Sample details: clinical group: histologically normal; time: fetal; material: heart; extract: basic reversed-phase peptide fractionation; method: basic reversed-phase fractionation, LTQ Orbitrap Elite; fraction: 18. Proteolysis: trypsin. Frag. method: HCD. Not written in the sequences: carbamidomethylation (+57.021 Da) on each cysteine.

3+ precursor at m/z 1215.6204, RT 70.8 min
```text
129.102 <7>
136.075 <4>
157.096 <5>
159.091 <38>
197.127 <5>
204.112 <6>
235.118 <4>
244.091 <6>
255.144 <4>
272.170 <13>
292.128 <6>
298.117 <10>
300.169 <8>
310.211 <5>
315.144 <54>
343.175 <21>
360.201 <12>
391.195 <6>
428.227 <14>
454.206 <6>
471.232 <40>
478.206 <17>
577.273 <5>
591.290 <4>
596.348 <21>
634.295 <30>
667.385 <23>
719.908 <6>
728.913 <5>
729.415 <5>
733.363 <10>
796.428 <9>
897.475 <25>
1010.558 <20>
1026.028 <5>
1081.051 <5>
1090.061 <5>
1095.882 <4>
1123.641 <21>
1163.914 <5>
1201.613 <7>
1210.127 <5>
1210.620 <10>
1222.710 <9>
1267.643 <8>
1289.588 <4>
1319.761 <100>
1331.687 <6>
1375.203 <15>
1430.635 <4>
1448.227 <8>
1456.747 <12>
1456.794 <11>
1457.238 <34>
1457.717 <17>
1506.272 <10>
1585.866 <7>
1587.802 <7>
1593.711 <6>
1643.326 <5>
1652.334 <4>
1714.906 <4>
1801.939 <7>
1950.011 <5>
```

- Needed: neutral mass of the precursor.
  Neutral mass = 3 × (m/z − 1.00728) = 3643.839 Da.

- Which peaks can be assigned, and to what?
  272.170  y2
596.348  y5
667.385  y6
796.428  y7
897.475  y8
1010.558  y9
1123.641  y10
1222.710  y11
1319.761  y12
728.913  y13²⁺
1585.866  y14
1714.906  y15
1801.939  y16
1210.127  y21²⁺
1267.643  y22²⁺
1331.687  y23²⁺
1375.203  y24²⁺
1456.747  y25²⁺
1506.272  y26²⁺
1587.802  y27²⁺
157.096  b1
343.175  b2
471.232  b3
634.295  b4
733.363  b5
255.144  y2-NH3
719.908  y13-H2O²⁺
1081.051  y19-NH3²⁺
1201.613  y21-NH3²⁺
1448.227  y25-NH3²⁺
1643.326  y28-NH3²⁺
454.206  b3-NH3
129.102  a1
197.127  PV internal
235.118  HP internal
244.091  DQ internal
292.128  QY internal
310.211  PVL internal
315.144  WQ internal
391.195  QYV internal
478.206  WQY internal
577.273  WQYV internal
136.075  immonium Y
159.091  immonium W
729.415  y13²⁺ isotope
1210.620  y21²⁺ isotope
1457.238  y25²⁺ isotope

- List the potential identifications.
  [Carbamyl]-IWQYVYSKDQLQTFSEEHPVLLTEAPLNPR
Probability: 99%

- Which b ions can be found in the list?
  b1, b2, b3, b4 and b5.

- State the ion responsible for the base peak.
  The annotation at m/z 1319.761 is y12, which stands for the last 12 residues (PVLLTEAPLNPR), charge 1+.

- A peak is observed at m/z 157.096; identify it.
  Assignment for m/z 157.096: b1, i.e. the first residue (I), charge 1+.